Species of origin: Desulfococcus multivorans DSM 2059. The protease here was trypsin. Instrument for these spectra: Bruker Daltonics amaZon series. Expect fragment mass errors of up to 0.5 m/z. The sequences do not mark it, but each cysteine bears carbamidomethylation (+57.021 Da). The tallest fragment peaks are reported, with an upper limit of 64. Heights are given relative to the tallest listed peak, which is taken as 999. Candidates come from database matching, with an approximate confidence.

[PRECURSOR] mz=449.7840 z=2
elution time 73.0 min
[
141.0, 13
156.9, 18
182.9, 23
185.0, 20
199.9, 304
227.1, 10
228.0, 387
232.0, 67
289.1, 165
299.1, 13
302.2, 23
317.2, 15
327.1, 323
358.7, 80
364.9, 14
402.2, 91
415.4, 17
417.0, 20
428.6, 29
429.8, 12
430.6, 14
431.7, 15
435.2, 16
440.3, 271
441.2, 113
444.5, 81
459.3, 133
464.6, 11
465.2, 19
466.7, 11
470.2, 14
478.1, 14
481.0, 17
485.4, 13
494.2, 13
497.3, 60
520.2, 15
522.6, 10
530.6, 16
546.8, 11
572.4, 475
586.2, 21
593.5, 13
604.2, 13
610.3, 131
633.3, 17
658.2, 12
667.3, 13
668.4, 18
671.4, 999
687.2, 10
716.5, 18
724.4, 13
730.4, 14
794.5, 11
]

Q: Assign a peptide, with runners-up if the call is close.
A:
* NIVIGLGGR - secure, 99%

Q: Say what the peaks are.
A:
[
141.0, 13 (?)
156.9, 18 (?)
182.9, 23 (?)
185.0, 20 (?)
199.9, 304 (a2)
227.1, 10 (?)
228.0, 387 (b2)
232.0, 67 (y2)
289.1, 165 (y3)
299.1, 13 (?)
302.2, 23 (?)
317.2, 15 (?)
327.1, 323 (b3)
358.7, 80 (?)
364.9, 14 (?)
402.2, 91 (y4)
415.4, 17 (?)
417.0, 20 (?)
428.6, 29 (?)
429.8, 12 (?)
430.6, 14 (?)
431.7, 15 (?)
435.2, 16 (?)
440.3, 271 (b4)
441.2, 113 (?)
444.5, 81 (?)
459.3, 133 (y5)
464.6, 11 (?)
465.2, 19 (?)
466.7, 11 (?)
470.2, 14 (?)
478.1, 14 (?)
481.0, 17 (?)
485.4, 13 (?)
494.2, 13 (?)
497.3, 60 (b5)
520.2, 15 (?)
522.6, 10 (?)
530.6, 16 (?)
546.8, 11 (?)
572.4, 475 (y6)
586.2, 21 (?)
593.5, 13 (?)
604.2, 13 (?)
610.3, 131 (b6)
633.3, 17 (?)
658.2, 12 (?)
667.3, 13 (?)
668.4, 18 (?)
671.4, 999 (y7)
687.2, 10 (?)
716.5, 18 (?)
724.4, 13 (?)
730.4, 14 (?)
794.5, 11 (?)
]

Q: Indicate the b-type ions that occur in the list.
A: b2, b3, b4, b5 and b6.

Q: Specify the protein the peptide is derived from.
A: Formate--tetrahydrofolate ligase (fhs, S7U0Q0), residues 198 to 206.